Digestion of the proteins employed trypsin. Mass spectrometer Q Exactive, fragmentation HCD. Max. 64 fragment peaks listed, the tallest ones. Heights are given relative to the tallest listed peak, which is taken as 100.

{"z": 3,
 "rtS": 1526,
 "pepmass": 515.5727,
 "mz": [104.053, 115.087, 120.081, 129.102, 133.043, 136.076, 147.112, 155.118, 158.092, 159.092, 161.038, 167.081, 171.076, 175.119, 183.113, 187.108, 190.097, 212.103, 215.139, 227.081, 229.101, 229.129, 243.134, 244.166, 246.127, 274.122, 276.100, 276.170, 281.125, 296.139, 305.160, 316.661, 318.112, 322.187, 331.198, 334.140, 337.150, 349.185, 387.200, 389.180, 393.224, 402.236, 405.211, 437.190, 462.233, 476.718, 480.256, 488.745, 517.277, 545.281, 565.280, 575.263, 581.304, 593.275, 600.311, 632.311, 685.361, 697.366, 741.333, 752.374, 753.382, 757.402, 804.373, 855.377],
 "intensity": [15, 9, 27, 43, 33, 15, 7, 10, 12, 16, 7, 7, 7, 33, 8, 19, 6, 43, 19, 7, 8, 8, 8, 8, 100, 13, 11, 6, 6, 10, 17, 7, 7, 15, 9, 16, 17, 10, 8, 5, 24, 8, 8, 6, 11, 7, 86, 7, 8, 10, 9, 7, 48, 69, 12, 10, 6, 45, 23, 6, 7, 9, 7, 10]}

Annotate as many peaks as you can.
y1 at 175.119, y2 at 322.187, y3 at 393.224, y4 at 480.256, y5 at 581.304, y6 at 741.333, y7 at 855.377, y8++ at 476.718, b2 at 276.170, b3 at 405.211, b4 at 462.233, b5 at 593.275, b7 at 804.373, y1-NH3 at 158.092, y2-NH3 at 305.160, b3-H2O at 387.200, b5-H2O at 575.263, b6-NH3++ at 337.150, a5 at 565.280, PN internal at 212.103, MP internal at 229.101, EGM internal at 318.112, FEG internal at 334.140, immonium M at 104.053, immonium F at 120.081, immonium C(cam) at 133.043

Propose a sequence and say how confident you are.
KFEGMPNC[+57.0215]TSAFR (0.99)

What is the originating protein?
Hemopexin (hpxa, A0A1S3PQV6), residues 194 to 206.

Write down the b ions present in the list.
b2, b3, b4, b5 and b7.

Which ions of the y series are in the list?
y1, y2, y3, y4, y5, y6, y7 and y8.